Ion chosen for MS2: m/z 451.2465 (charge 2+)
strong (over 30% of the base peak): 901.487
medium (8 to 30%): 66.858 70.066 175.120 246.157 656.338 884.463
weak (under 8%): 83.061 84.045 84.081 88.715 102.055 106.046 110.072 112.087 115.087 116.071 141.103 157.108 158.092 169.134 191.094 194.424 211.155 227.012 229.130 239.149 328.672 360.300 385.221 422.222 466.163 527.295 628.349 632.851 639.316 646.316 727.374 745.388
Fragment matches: y1 +R = 175.120, y2 +A = 246.157, y6 = 646.316, y7 +V = 745.388, b3 +RVE = 385.221, b5 +AA = 527.295, b6 +E = 656.338, b6++ = 328.672, b7 +A = 727.374, y1-H2O = 157.108, y1-NH3 = 158.092, y2-NH3 = 229.130, b2-NH3 = 239.149, b6-NH3 = 639.316, prec = 901.487, E-H2O immonium = 84.045, E immonium = 102.055, R-NH3 immonium = 112.087
Sequences that fit:
* RVEAAEAR, 0.99
Mods: none
Precursor mass error: +0.8 ppm
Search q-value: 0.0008
Species: Streptomyces rimosus
Stretches of unproven order: none

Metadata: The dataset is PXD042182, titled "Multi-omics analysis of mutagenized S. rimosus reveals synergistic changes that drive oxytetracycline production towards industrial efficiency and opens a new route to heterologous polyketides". Sample source (organism): Streptomyces rimosus subsp. rimosus. The sample: material: cells. Digested with trypsin. Source instrument: Q Exactive HF. The peak lists were processed by MaxQuant, which moves fragments of known charge to their 1+ m/z.